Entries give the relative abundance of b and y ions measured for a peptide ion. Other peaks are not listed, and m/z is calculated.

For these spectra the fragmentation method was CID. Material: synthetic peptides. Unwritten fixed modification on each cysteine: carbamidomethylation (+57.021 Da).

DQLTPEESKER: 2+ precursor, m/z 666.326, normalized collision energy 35
[874.427] 100 (y7+)
[975.474] 32 (y8+)
[608.812] 30 (y10++)
[648.331] 21 (y5+)
[244.093] 16 (b2+)
[458.225] 15 (b4+)
[544.783] 14 (y9++)
[488.241] 10 (y8++)
[1088.558] 10 (y9+)
[357.177] 9 (b3+)
[437.717] 6 (y7++)
[519.289] 6 (y4+)
[1157.532] 3 (b10+)
[432.257] 1 (y3+)
[777.374] 1 (y6+)
[813.362] 1 (b7+)

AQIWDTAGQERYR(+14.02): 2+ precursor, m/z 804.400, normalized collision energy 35
[497.757] 100 (y8++)
[786.378] 31 (b7+)
[508.299] 12 (y3+)
[994.506] 12 (y8+)
[1419.665] 6 (b12+)
[555.270] 5 (y9++)
[614.293] 5 (b5+)
[648.310] 5 (y10++)
[704.852] 5 (y11++)
[313.187] 4 (b3+)
[352.198] 4 (y2+)
[499.266] 4 (b4+)
[1256.602] 4 (b11+)
[715.341] 3 (b6+)
[768.881] 3 (y12++)
[893.459] 3 (y7+)
[411.714] 2 (y6++)
[447.233] 2 (y7++)
[637.342] 2 (y4+)
[765.400] 2 (y5+)
[822.422] 2 (y6+)
[1100.501] 2 (b10+)
[1109.533] 2 (y9+)
[710.336] 1 (b12++)
[843.400] 1 (b8+)

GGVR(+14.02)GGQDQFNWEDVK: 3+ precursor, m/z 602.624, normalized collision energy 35
[790.373] 100 (y6+)
[590.767] 63 (y9++)
[780.845] 61 (b14++)
[937.441] 60 (y7+)
[508.749] 58 (b10++)
[435.215] 52 (b9++)
[830.379] 46 (b15++)
[676.330] 38 (y5+)
[658.810] 27 (b12++)
[246.181] 26 (y2+)
[469.224] 26 (y7++)
[490.251] 26 (y4+)
[565.771] 26 (b11++)
[723.331] 26 (b13++)
[371.186] 23 (b8++)
[741.364] 20 (b8+)
[626.337] 19 (b7+)
[869.422] 14 (b9+)
[361.208] 12 (y3+)
[533.254] 10 (y8++)
[796.876] 9 (y13++)
[498.278] 8 (b6+)
[384.235] 7 (b4+)
[395.690] 7 (y6++)
[1016.491] 7 (b10+)
[313.672] 5 (b7++)
[338.669] 3 (y5++)
[874.921] 3 (y15++)
[1065.500] 3 (y8+)
[245.629] 2 (y4++)
[441.257] 2 (b5+)
[683.307] 2 (y11++)
[711.818] 2 (y12++)
[846.410] 2 (y14++)
[1180.527] 2 (y9+)
[214.119] 1 (b3+)

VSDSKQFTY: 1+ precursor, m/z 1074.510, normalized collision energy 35
[893.436] 100 (b8+)
[792.389] 83 (b7+)
[645.320] 57 (b6+)
[773.383] 38 (y6+)
[517.262] 19 (b5+)
[888.410] 12 (y7+)
[389.167] 9 (b4+)
[686.351] 9 (y5+)
[558.256] 4 (y4+)
[975.442] 4 (y8+)

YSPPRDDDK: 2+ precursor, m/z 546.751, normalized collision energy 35
[421.704] 100 (y7++)
[831.363] 41 (b7+)
[262.140] 30 (y2+)
[842.400] 28 (y7+)
[492.194] 14 (y4+)
[465.220] 12 (y8++)
[745.348] 9 (y6+)
[946.390] 9 (b8+)
[377.167] 8 (y3+)
[251.103] 7 (b2+)
[348.155] 7 (b3+)
[716.336] 7 (b6+)
[301.158] 3 (b5++)
[445.208] 3 (b4+)
[601.309] 3 (b5+)
[929.432] 3 (y8+)
[416.185] 2 (b7++)
[246.600] 1 (y4++)
[648.295] 1 (y5+)

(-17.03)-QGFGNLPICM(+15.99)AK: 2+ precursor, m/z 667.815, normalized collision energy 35
[735.353] 100 (y6+)
[600.278] 90 (b6+)
[525.216] 20 (y4+)
[848.437] 16 (y7+)
[487.194] 14 (b5+)
[510.254] 7 (y9++)
[810.414] 6 (b8+)
[365.185] 5 (y3+)
[583.788] 5 (y10++)
[638.300] 3 (y5+)
[1188.518] 3 (b11+)
[316.129] 2 (b3+)
[373.151] 2 (b4+)
[970.445] 2 (b9+)
[962.480] 1 (y8+)
[1117.480] 1 (b10+)

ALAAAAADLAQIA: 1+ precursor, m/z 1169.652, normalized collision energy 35
[1080.605] 100 (b12+)
[967.521] 25 (b11+)
[839.462] 15 (b10+)
[768.425] 12 (b9+)
[655.341] 3 (b8+)
[540.314] 1 (b7+)

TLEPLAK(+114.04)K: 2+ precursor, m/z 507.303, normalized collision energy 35
[670.425] 100 (y5+)
[799.467] 41 (y6+)
[215.139] 36 (b2+)
[344.182] 29 (b3+)
[400.237] 9 (y6++)
[456.779] 5 (y7++)
[460.288] 5 (y3+)
[335.716] 4 (y5++)
[867.493] 4 (b7+)
[389.251] 3 (y2+)
[441.234] 2 (b4+)
[554.318] 2 (b5+)
[573.372] 2 (y4+)
[625.356] 2 (b6+)

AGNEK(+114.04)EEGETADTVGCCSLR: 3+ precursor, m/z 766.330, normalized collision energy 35
[752.318] 100 (y6+)
[723.803] 32 (b13++)
[695.296] 21 (y5+)
[851.386] 19 (y7+)
[673.279] 14 (b12++)
[535.266] 13 (y4+)
[872.374] 11 (b7+)
[1067.461] 11 (y9+)
[952.434] 10 (y8+)
[1058.438] 10 (b9+)
[743.332] 9 (b6+)
[1061.936] 9 (b19++)
[614.289] 7 (b5+)
[615.765] 7 (b11++)
[801.848] 7 (b15++)
[961.878] 6 (b17++)
[713.308] 5 (y13++)
[288.203] 4 (y2+)
[375.235] 4 (y3+)
[426.197] 4 (y7++)
[620.276] 4 (y11++)
[842.351] 4 (y15++)
[881.863] 4 (b16++)
[1159.486] 4 (b10+)
[372.151] 3 (b4+)
[476.721] 3 (y8++)
[580.247] 3 (b10++)
[929.396] 3 (b8+)
[1005.394] 3 (b18++)
[1138.498] 3 (y10+)
[1230.523] 3 (b11+)
[348.152] 2 (y5++)
[529.723] 2 (b9++)
[534.234] 2 (y9++)
[569.753] 2 (y10++)
[1345.550] 2 (b12+)
[376.663] 1 (y6++)
[684.798] 1 (y12++)
[963.420] 1 (y16++)
[1446.598] 1 (b13+)

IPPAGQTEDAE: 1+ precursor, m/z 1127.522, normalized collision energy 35
[1014.437] 100 (y10+)
[917.385] 63 (y9+)
[909.431] 54 (b9+)
[980.468] 54 (b10+)
[794.404] 24 (b8+)
[564.215] 8 (y5+)
[665.362] 4 (b7+)
[692.273] 3 (y6+)
[749.295] 3 (y7+)
[436.255] 1 (b5+)
[820.332] 1 (y8+)

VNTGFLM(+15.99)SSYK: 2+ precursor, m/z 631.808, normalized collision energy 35
[1049.497] 100 (y9+)
[948.450] 68 (y8+)
[744.360] 67 (y6+)
[525.252] 46 (y9++)
[484.240] 34 (y4+)
[891.428] 32 (y7+)
[214.119] 26 (b2+)
[582.274] 26 (y10++)
[315.166] 19 (b3+)
[519.256] 16 (b5+)
[310.176] 14 (y2+)
[397.208] 12 (y3+)
[779.376] 10 (b7+)
[1116.503] 10 (b10+)
[474.728] 8 (y8++)
[372.188] 7 (b4+)
[953.440] 6 (b9+)
[1163.540] 5 (y10+)
[866.408] 4 (b8+)
[446.218] 3 (y7++)

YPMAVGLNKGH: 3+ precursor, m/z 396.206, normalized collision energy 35
[512.274] 100 (y10++)
[463.747] 60 (y9++)
[455.236] 11 (y4+)
[261.123] 9 (b2+)
[156.077] 8 (y1+)
[362.709] 8 (y7++)
[625.342] 6 (y6+)
[213.098] 5 (y2+)
[313.174] 5 (y6++)
[516.271] 5 (b10++)
[619.291] 5 (b6+)
[341.193] 4 (y3+)
[463.201] 3 (b4+)
[228.122] 2 (y4++)
[284.664] 2 (y5++)
[795.447] 2 (y8+)
[562.269] 1 (b5+)
[568.320] 1 (y5+)
[724.410] 1 (y7+)

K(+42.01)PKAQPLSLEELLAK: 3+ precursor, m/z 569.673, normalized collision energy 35
[403.250] 100 (b7++)
[902.519] 86 (y8+)
[702.403] 39 (y6+)
[446.766] 30 (b8++)
[467.298] 26 (b4+)
[815.487] 24 (y7+)
[503.308] 23 (b9++)
[556.832] 21 (y10++)
[595.356] 18 (b5+)
[346.708] 17 (b6++)
[745.435] 15 (b13++)
[805.493] 15 (b7+)
[720.427] 14 (y13++)
[688.893] 11 (b12++)
[780.953] 11 (b14++)
[408.247] 10 (y7++)
[620.861] 9 (y11++)
[451.763] 7 (y8++)
[218.150] 6 (y2+)
[331.234] 6 (y3+)
[632.351] 6 (b11++)
[892.525] 6 (b8+)
[444.318] 5 (y4+)
[268.166] 4 (b2+)
[298.182] 3 (b5++)
[1015.603] 2 (y9+)
[1112.656] 2 (y10+)
[1240.715] 2 (y11+)
[573.361] 1 (y5+)

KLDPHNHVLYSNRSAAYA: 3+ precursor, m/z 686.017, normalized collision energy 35
[850.419] 100 (y15++)
[902.466] 90 (b16++)
[676.341] 33 (y12++)
[471.251] 32 (b8++)
[527.793] 29 (b9++)
[964.474] 29 (y17++)
[1115.548] 28 (y10+)
[609.325] 21 (b10++)
[983.998] 19 (b17++)
[1002.464] 19 (y9+)
[357.213] 18 (b3+)
[839.401] 15 (y8+)
[842.427] 12 (b7+)
[752.369] 8 (y7+)
[907.932] 8 (y16++)
[421.717] 7 (b7++)
[866.948] 7 (b15++)
[652.841] 6 (b11++)
[801.892] 6 (y14++)
[253.118] 5 (y2+)
[591.325] 5 (b5+)
[787.913] 5 (b13++)
[607.812] 4 (y11++)
[1214.616] 4 (y11+)
[501.736] 3 (y9++)
[558.278] 3 (y10++)
[733.363] 3 (y13++)
[941.495] 3 (b8+)
[454.266] 2 (b4+)
[638.326] 2 (y6+)
[705.368] 2 (b6+)
[709.862] 2 (b12++)
[324.155] 1 (y3+)
[353.188] 1 (b6++)
[831.429] 1 (b14++)
[1054.579] 1 (b9+)